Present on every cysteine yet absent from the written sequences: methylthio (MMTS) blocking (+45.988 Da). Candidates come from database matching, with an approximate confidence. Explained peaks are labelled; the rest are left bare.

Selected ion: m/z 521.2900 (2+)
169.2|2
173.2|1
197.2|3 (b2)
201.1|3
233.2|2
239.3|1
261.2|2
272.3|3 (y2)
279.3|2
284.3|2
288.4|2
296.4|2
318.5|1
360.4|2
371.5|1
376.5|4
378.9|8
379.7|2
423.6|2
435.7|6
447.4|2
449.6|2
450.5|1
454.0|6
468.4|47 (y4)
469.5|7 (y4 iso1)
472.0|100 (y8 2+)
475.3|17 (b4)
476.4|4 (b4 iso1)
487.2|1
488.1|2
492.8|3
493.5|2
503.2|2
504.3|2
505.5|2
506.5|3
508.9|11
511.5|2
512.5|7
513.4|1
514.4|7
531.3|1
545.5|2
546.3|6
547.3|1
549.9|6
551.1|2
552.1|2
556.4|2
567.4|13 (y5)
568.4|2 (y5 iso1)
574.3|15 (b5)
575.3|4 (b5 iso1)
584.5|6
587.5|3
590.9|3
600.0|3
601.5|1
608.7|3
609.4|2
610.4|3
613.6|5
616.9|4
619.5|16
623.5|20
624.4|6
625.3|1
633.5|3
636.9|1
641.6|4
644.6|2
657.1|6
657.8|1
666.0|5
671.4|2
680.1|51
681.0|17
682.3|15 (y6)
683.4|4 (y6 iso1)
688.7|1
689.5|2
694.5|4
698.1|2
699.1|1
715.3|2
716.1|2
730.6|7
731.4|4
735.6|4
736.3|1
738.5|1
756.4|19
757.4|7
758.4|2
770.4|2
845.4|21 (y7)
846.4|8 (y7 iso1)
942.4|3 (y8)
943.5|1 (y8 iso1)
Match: VPYDVPVPR 99%
Mods: none
Elemental formula: C49H76N12O13
Error: -0.0 ppm
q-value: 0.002
Taxon: Bemisia tabaci

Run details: Species: Bemisia tabaci. Conditions of this sample: material: whole adult insects; medium: cotton seedlings. The protease used was trypsin. Measurements were performed with LTQ Orbitrap Velos as the instrument. Fragments were measured at unit resolution, so match them within 0.5 m/z.